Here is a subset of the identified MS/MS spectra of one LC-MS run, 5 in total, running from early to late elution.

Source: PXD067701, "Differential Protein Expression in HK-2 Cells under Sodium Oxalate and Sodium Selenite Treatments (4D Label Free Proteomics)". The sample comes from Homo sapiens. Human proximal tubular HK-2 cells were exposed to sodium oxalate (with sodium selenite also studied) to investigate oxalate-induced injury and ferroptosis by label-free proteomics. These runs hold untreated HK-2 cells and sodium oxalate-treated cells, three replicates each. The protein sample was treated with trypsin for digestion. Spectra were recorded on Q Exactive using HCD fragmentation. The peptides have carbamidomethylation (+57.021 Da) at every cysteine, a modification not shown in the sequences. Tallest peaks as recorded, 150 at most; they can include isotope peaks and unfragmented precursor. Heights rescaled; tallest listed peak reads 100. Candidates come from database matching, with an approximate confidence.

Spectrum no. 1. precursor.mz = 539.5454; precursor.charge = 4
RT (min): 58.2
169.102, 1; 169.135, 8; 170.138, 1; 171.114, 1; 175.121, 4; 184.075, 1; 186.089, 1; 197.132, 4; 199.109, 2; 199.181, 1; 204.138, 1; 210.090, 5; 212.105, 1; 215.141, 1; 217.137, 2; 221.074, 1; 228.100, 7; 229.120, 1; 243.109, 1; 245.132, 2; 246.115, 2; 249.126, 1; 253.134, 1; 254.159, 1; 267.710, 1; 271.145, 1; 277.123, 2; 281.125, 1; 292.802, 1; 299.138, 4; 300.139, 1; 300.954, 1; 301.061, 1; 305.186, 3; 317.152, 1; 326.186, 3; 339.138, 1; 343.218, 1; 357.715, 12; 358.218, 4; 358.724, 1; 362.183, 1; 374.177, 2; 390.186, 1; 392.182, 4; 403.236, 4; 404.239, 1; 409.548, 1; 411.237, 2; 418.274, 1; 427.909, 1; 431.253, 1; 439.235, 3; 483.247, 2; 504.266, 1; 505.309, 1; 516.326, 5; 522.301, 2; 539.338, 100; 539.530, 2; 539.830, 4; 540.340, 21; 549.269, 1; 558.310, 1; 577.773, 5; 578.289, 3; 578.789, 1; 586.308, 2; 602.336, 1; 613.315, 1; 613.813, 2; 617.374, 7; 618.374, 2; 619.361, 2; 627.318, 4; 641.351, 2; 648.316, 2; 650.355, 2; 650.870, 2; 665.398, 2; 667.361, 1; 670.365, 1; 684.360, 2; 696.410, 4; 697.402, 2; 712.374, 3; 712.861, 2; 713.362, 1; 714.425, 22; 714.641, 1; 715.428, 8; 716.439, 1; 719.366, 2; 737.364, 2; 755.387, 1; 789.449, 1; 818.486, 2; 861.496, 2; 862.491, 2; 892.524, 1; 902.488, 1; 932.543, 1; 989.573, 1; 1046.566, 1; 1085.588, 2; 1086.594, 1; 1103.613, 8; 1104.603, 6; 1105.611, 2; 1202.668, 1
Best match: FEEPRPGFHGVLGINSITGK
Match confidence: 90%
Other contenders: n/a
Formula: C98H151N27O28; Theoretical neutral mass: 2154.1222 Da
Annotated peaks: [(204.138, "y2"), (249.126, "a2"), (277.123, "b2"), (305.186, "y3"), (357.715, "y7-H2O^2"), (358.218, "y7-H2O^2 M+1"), (418.274, "y4"), (505.309, "y5"), (549.269, "b9^2"), (577.773, "b10^2"), (619.361, "y6"), (627.318, "b11^2"), (670.365, "b19^3"), (712.374, "b13^2"), (714.425, "y7-H2O"), (715.428, "y7-H2O M+1"), (789.449, "y8")]
Probably co-isolated: GSTAPVGGGAFPTIVER, 3+, precursor 539.29. Ions: y1 175.121, b4 317.152, y3 403.236, y5 617.374, y7 861.496, y12 1202.668

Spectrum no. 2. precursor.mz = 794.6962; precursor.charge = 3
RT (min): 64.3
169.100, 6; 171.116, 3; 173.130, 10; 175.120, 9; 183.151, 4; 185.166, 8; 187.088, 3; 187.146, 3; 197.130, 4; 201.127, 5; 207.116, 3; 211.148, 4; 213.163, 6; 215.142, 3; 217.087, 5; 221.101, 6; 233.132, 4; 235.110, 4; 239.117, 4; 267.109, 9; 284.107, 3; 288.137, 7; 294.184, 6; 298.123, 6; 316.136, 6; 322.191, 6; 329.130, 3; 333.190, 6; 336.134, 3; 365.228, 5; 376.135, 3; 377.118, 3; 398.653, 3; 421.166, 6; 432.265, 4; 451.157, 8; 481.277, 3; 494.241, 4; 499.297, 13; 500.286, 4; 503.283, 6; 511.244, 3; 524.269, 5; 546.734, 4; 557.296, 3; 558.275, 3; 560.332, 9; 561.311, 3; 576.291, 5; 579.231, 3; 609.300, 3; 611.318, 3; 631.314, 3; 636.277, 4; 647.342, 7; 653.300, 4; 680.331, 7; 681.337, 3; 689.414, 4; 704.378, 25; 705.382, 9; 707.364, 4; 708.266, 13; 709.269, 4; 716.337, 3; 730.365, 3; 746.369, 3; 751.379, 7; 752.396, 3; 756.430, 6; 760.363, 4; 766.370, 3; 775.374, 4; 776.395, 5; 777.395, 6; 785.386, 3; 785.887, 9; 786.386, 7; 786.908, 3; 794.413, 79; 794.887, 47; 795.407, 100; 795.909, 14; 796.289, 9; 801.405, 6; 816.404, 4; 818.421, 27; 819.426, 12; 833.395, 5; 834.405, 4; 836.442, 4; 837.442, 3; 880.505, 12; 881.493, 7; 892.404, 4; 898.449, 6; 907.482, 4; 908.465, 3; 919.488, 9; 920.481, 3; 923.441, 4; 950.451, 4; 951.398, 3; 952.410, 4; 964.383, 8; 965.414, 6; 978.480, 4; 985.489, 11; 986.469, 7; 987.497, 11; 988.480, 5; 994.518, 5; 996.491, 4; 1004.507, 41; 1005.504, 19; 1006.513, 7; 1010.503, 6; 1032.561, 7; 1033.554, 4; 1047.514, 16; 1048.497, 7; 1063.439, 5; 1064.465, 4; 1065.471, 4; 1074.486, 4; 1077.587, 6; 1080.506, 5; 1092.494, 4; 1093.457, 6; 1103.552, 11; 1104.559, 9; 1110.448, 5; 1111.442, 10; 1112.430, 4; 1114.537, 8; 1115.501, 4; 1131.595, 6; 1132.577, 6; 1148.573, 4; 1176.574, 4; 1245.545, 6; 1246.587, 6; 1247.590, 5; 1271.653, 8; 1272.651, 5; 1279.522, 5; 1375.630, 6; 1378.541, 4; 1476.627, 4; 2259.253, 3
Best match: EWPYCSQCPAVWNGSGAVSAR
Match confidence: 90%
Other contenders: n/a
Formula: C103H148N30O32S2; Theoretical neutral mass: 2381.0317 Da
Annotated peaks: [(175.120, "y1"), (288.137, "a2"), (298.123, "b2-H2O"), (316.136, "b2"), (329.130, "internal CPA"), (333.190, "y3"), (432.265, "y4"), (494.241, "y10-NH3^2"), (647.342, "y7"), (704.378, "y8"), (705.382, "y8 M+1"), (716.337, "y14^2"), (801.405, "y9-NH3"), (818.421, "y9"), (819.426, "y9 M+1"), (986.469, "y10-H2O"), (1004.507, "y10"), (1005.504, "y10 M+1"), (1006.513, "y10 M+2"), (1103.552, "y11"), (1104.559, "y11 M+1"), (1271.653, "y13"), (1272.651, "y13 M+1"), (1378.541, "b11")]

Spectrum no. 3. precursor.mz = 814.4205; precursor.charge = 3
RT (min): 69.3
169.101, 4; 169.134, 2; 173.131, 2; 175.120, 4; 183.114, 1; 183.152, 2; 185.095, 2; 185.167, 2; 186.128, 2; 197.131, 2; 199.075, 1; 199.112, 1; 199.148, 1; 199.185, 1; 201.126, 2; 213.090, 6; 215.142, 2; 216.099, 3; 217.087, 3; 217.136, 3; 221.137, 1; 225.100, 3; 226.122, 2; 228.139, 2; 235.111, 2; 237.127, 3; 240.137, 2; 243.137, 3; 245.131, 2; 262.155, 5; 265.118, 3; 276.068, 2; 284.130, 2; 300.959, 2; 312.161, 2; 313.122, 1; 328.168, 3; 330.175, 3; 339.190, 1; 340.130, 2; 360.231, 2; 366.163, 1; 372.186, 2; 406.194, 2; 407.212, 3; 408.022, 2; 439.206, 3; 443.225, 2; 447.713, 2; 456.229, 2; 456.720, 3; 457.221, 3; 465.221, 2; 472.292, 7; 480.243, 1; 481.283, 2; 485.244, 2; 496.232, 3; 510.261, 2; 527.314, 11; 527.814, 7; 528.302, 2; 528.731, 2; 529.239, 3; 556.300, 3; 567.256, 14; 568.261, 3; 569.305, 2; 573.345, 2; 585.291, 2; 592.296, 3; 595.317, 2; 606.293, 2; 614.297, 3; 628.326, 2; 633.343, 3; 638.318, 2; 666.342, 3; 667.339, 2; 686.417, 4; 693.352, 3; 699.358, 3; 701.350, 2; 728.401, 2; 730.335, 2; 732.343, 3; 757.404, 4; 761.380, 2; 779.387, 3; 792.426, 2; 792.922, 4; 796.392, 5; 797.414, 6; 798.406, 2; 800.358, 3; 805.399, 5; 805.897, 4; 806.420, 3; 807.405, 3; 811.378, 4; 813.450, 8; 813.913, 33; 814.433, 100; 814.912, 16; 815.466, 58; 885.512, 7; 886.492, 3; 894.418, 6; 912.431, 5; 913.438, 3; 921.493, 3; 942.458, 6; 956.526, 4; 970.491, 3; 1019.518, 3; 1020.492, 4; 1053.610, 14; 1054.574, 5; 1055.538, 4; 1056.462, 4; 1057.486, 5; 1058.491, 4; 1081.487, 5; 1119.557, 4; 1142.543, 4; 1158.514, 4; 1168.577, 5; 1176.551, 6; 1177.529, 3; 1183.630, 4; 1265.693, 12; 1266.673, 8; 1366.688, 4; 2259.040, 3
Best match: SHDVQPFTYTPDPAAGALNVNVK
Match confidence: 99%
Other contenders: n/a
Formula: C109H165N29O35; Theoretical neutral mass: 2440.2023 Da
Annotated peaks: [(225.100, "b2"), (240.137, "internal PAA"), (284.130, "b5^2"), (340.130, "b3"), (360.231, "y3"), (406.194, "b7^2"), (439.206, "b4"), (447.713, "b8-H2O^2"), (456.720, "b8^2"), (457.221, "b8^2 M+1"), (481.283, "internal PAAGAL"), (527.314, "y11^2"), (527.814, "y11^2 M+1"), (529.239, "b9-H2O^2"), (556.300, "y5-NH3"), (567.256, "b5"), (568.261, "b5 M+1"), (573.345, "y5"), (633.343, "y13^2"), (686.417, "y6"), (807.405, "y16-NH3^2"), (811.378, "b7"), (885.512, "y9"), (894.418, "b8-H2O"), (912.431, "b8"), (913.438, "b8 M+1"), (1053.610, "y11"), (1057.486, "b9-H2O"), (1058.491, "b9-H2O M+1"), (1158.514, "b10-H2O"), (1168.577, "y22-H2O^2"), (1176.551, "b10"), (1265.693, "y13")]

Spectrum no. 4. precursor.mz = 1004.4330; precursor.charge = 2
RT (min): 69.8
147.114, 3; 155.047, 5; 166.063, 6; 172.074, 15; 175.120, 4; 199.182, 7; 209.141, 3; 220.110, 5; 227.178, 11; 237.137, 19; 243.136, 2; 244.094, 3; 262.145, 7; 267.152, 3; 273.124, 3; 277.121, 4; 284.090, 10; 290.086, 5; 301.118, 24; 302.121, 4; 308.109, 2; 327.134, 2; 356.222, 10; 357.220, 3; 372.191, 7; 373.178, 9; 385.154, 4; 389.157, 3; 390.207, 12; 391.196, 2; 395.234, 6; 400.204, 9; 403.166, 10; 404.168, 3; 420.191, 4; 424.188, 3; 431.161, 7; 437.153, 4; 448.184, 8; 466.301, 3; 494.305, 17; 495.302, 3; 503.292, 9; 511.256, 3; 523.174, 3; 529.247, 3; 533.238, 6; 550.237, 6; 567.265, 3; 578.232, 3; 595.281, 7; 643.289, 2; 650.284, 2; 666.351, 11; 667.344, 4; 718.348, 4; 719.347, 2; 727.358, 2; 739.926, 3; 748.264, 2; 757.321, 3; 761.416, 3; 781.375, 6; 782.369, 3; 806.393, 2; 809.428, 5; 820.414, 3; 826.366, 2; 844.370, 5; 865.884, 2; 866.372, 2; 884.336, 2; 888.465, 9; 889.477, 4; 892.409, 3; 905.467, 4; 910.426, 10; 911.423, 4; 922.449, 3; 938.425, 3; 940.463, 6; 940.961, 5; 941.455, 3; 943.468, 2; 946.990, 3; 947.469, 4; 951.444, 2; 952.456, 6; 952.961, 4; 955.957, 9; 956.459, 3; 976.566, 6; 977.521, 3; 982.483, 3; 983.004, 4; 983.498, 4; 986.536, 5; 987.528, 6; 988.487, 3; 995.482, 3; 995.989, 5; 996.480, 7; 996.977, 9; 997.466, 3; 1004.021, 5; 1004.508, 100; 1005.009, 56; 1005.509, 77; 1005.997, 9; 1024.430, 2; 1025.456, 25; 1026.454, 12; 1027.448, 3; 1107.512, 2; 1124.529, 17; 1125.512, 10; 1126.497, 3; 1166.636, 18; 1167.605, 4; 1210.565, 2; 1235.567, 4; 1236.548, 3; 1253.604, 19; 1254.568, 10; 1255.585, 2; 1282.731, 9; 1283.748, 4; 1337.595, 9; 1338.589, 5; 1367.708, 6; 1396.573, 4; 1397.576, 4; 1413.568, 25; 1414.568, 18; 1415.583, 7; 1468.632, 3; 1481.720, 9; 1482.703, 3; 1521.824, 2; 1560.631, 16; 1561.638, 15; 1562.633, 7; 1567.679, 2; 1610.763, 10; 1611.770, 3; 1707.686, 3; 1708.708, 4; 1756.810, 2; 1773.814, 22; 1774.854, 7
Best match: GNEFFCEVDEDYIQDK
Match confidence: 99%
Other contenders: n/a
Formula: C87H122N20O33S; Theoretical neutral mass: 2006.8204 Da
Annotated peaks: [(147.114, "y1"), (155.047, "b2-NH3"), (172.074, "b2"), (262.145, "y2"), (273.124, "a3"), (284.090, "b3-NH3"), (301.118, "b3"), (302.121, "b3 M+1"), (372.191, "y3-H2O"), (373.178, "y3-NH3"), (390.207, "y3"), (420.191, "a4"), (424.188, "internal EFF"), (431.161, "b4-NH3"), (437.153, "internal FCE"), (448.184, "b4"), (503.292, "y4"), (523.174, "internal DEDY"), (578.232, "b5-NH3"), (666.351, "y5"), (781.375, "y6"), (884.336, "b7"), (892.409, "y7-H2O"), (910.426, "y7"), (911.423, "y7 M+1"), (1025.456, "y8"), (1026.454, "y8 M+1"), (1107.512, "y9-NH3"), (1124.529, "y9"), (1235.567, "y10-H2O"), (1236.548, "y10-NH3"), (1396.573, "y11-NH3"), (1397.576, "y11-NH3 M+1"), (1413.568, "y11"), (1414.568, "y11 M+1"), (1415.583, "y11 M+2"), (1560.631, "y12"), (1561.638, "y12 M+1"), (1562.633, "y12 M+2")]

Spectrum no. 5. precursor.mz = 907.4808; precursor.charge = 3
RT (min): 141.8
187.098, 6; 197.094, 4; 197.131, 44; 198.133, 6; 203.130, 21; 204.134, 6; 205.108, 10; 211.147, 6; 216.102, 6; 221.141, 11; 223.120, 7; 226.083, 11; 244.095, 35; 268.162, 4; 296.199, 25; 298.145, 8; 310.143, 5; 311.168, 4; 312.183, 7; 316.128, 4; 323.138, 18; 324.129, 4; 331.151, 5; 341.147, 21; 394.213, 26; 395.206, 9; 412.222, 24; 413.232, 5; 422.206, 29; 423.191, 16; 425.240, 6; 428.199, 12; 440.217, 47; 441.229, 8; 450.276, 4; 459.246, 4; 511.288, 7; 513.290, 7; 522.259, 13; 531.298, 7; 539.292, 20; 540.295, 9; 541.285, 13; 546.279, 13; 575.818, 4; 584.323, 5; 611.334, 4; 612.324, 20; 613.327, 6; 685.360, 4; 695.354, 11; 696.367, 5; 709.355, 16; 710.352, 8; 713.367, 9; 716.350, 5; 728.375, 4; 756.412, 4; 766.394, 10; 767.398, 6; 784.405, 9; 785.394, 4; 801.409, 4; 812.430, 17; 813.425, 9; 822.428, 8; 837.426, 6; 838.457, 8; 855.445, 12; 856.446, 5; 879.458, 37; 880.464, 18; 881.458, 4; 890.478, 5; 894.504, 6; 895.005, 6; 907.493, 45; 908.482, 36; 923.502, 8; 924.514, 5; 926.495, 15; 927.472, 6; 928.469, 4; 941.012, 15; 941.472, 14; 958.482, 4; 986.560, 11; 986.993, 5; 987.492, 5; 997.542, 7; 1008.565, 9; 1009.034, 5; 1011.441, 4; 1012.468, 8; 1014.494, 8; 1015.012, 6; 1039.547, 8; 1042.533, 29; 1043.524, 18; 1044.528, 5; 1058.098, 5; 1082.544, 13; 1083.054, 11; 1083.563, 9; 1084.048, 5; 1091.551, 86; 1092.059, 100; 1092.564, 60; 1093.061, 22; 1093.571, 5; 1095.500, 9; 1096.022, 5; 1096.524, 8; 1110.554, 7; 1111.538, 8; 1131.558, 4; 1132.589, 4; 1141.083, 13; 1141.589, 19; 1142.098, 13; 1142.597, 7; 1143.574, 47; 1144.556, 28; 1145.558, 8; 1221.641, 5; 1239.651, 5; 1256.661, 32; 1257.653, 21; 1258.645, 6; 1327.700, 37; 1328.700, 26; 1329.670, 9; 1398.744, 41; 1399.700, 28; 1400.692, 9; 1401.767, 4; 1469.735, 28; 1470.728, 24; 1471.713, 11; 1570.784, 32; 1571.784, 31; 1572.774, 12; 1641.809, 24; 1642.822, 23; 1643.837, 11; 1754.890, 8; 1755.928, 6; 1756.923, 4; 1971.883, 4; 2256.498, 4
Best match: ENPVVPIGCLATAAALTYGLYSFHR
Match confidence: 99%
Other contenders: n/a
Formula: C124H190N32O35S; Theoretical neutral mass: 2719.3792 Da
Annotated peaks: [(197.131, "internal PV"), (198.133, "internal PV M+1"), (211.147, "internal PI"), (216.102, "a2"), (226.083, "b2-H2O"), (244.095, "b2"), (296.199, "internal PVV"), (312.183, "y2"), (323.138, "b3-H2O"), (341.147, "b3"), (412.222, "a4"), (422.206, "b4-H2O"), (423.191, "b4-NH3"), (428.199, "internal PIGC"), (440.217, "b4"), (459.246, "y3"), (511.288, "a5"), (522.259, "b5-NH3"), (539.292, "b5"), (540.295, "b5 M+1"), (541.285, "internal PIGCL"), (546.279, "y4"), (612.324, "internal PIGCLA"), (613.327, "internal PIGCLA M+1"), (709.355, "y5"), (710.352, "y5 M+1"), (812.430, "y15-H2O^2"), (822.428, "y6"), (879.458, "y7"), (880.464, "y7 M+1"), (1042.533, "y8"), (1082.544, "y20-H2O^2"), (1083.054, "y20-H2O^2 M+1"), (1083.563, "y20-H2O^2 M+2"), (1091.551, "y20^2"), (1092.059, "y20^2 M+1"), (1092.564, "y20^2 M+2"), (1093.061, "y20^2 M+3"), (1132.589, "b11-H2O"), (1141.083, "y21^2"), (1141.589, "y21^2 M+1"), (1142.098, "y21^2 M+2"), (1142.597, "y21^2 M+3"), (1143.574, "y9"), (1256.661, "y10"), (1327.700, "y11"), (1328.700, "y11 M+1"), (1398.744, "y12"), (1469.735, "y13"), (1470.728, "y13 M+1"), (1570.784, "y14"), (1571.784, "y14 M+1"), (1572.774, "y14 M+2"), (1641.809, "y15"), (1642.822, "y15 M+1"), (1643.837, "y15 M+2"), (1754.890, "y16")]